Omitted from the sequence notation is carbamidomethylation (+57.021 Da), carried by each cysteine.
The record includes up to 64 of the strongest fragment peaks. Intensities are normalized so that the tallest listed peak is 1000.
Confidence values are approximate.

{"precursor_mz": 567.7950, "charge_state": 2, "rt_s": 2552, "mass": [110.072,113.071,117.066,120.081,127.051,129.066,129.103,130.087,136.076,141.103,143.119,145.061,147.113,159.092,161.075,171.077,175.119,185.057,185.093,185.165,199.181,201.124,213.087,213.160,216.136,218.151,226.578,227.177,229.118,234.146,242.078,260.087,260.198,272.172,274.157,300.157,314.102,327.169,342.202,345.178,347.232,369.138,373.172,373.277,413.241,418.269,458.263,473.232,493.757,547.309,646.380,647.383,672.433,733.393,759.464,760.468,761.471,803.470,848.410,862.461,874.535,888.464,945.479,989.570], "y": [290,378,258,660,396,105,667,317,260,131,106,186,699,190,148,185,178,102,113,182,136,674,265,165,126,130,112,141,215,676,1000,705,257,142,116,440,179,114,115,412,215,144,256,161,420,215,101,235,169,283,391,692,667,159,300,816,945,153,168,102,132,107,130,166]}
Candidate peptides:
- ESDMGEILLK | high, 90%
Chemical formula: C48H83N11O18S; Matched intensity: 16%; Bonds covered: 5 of 9; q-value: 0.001; Measured neutral mass: 1133.575 Da
Fragment matches: 129.103 -> y1-H2O, 130.087 -> y1-NH3, 147.113 -> y1, 260.198 -> y2, 314.102 -> b3-H2O, 373.277 -> y3, 672.433 -> y6, 803.470 -> y7

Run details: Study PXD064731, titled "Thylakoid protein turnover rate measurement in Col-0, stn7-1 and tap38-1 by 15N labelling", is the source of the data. Organism: Arabidopsis thaliana. Recorded for this sample: strain: Col-0; genotype: wild type; treatment: 15N metabolic labelling. Cleaved with trypsin. Run on Orbitrap Exploris 240, fragmented with HCD.